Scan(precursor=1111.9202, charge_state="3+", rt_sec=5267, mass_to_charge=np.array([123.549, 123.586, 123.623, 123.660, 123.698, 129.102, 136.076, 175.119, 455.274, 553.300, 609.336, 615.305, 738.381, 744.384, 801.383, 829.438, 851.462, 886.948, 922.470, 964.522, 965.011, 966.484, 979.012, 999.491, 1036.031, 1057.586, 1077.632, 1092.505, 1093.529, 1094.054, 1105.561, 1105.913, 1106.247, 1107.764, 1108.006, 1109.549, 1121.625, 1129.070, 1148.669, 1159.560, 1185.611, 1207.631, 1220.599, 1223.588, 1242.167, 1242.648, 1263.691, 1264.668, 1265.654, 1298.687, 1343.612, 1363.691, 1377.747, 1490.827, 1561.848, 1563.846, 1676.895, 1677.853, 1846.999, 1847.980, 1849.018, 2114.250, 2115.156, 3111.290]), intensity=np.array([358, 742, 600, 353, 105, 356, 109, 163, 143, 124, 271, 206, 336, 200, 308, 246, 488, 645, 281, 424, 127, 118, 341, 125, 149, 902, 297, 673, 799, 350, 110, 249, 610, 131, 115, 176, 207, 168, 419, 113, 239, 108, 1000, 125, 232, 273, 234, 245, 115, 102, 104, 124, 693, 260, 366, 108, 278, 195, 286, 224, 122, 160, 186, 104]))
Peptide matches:
- RGQIC[Carbamidomethyl]WYQKPGIGLDAINDALLLEASIYR, probability 0.99
Elemental formula: C150H237N41O43S; Backbone bonds with an ion: 18 of 28; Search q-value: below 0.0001; Protein match: Farnesyl pyrophosphate synthase (Fdps, Q920E5); Measured neutral mass: 3332.739 Da
Ion assignments: 1220.599 = b9; 1057.586 = y20^2; 1377.747 = y12; 1092.505 = b8; 886.948 = b15^2; 1106.247 = parent-17^3; 851.462 = y7; 1148.669 = y10; 1561.848 = y14; 979.012 = b17^2; 738.381 = y6; 801.383 = b6; 1077.632 = y9; 1846.999 = y17; 922.470 = b16^2; 1676.895 = y15; 609.336 = y5; 1490.827 = y13; 1105.913 = parent-18^3; 829.438 = b14^2; 1185.611 = b21^2; 1263.691 = y11; 1121.625 = y21^2; 615.305 = b5; 744.384 = b12^2; 1129.070 = b20^2; 175.119 = y1; 1036.031 = b18^2; 455.274 = b4; 553.300 = int. PGIGLD; 136.076 = immonium Y; 1298.687 = b23^2

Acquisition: This one is from Mus musculus. Sample details: material: primary myoblasts; genotype: floxed control (Tnf flox); time: 2 days differentiation; extract: cytoplasmic protein fraction. Enzyme used for proteolysis: trypsin. Spectra were acquired by HCD fragmentation; the instrument was Orbitrap Exploris 480.